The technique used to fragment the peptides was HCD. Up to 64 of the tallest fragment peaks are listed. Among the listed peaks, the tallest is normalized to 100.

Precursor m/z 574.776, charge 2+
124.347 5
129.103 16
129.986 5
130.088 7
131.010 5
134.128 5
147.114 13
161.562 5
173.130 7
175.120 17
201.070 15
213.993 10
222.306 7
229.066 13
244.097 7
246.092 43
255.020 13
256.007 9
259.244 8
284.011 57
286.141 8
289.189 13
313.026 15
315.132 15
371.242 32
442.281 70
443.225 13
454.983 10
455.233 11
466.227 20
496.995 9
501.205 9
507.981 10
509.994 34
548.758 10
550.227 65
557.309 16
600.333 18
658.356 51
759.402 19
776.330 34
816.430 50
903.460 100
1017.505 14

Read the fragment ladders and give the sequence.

Precursor record: m/z 574.776 | charge 2+ | neutral mass 1147.537 Da.

Reading from the C-terminal end, the y series starts at water plus a proton (19.018):
y1 175.120: +156.102 = R
y3 371.242: +196.122 = a gap that fits P + V (order open)
y4 442.281: +71.039 = A
y5 557.309: +115.028 = D
y6 658.356: +101.047 = T
y7 759.402: +101.046 = T
y8 816.430: +57.028 = G
y9 903.460: +87.030 = S
y10 1017.505: +114.045 = N
Final y -> MH+: 131.04 = M

Reading, N- to C-terminus: MNSGTTDA[196.122 Da]R (unresolved stretches are given as masses).

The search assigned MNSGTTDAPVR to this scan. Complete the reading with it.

196.122 = PV (calculated 196.121)
Its calculated mass is 1147.529 Da, and the precursor gives 1147.537.

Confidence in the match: 99%
Annotation: y1 175.120 | b2-NH3 229.066 | b2 246.092 | y3 371.242 | y4 442.281 | y9-H2O^2 443.225 | y5 557.309 | y6 658.356 | y7 759.402 | y8 816.430 | y9 903.460 | y10 1017.505